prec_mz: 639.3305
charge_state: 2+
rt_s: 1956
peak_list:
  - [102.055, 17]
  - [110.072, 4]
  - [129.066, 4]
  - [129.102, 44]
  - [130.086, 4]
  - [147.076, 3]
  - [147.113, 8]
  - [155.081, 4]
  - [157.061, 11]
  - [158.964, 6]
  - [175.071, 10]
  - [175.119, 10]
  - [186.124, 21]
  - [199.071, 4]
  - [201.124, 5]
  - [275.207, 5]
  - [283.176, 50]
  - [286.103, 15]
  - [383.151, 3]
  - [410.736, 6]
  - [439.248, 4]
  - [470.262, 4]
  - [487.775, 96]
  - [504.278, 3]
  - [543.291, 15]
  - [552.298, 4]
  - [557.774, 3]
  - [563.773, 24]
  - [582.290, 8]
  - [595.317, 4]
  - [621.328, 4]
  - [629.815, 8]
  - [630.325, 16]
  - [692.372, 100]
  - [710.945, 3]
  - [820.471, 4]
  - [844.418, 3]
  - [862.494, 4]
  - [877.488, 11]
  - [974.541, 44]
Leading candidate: SSEPGKPSYVAR
Assignment confidence: 99%
Modified residues: none
Formula: C55H88N16O19
Theoretical neutral mass: 1276.6412 Da
Error: +4.1 ppm
Matched intensity: 75%
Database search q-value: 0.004
Order taken from the database: S8-A11
Annotated peaks:
  175.119 y1 +R
  595.317 y5
  692.372 y6 +P
  820.471 y7 +K
  410.736 y7++
  877.488 y8 +G
  439.248 y8++
  974.541 y9 +P
  487.775 y9++
  552.298 y10++ +E
  175.071 b2 +SS
  543.291 y10-H2O++
  157.061 b2-H2O
  286.103 b3-H2O
  383.151 b4-H2O
  147.076 a2
  630.325 parent-H2O++
  155.081 PG internal
  186.124 GK internal
  283.176 PGK internal
  102.055 immonium E

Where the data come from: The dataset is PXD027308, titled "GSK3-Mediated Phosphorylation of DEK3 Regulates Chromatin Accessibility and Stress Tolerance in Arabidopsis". The sample under study is from Arabidopsis thaliana. Conditions of this sample: material: seedling nuclei; time: 10 days old; genotype: DEK3 T313D-GFP (phospho-mimic); treatment: GFP immunoprecipitation; extract: anti-GFP pull-down of cross-linked nuclear extract. Protease for the digest: trypsin. Mass spectrometer Q Exactive, fragmentation HCD.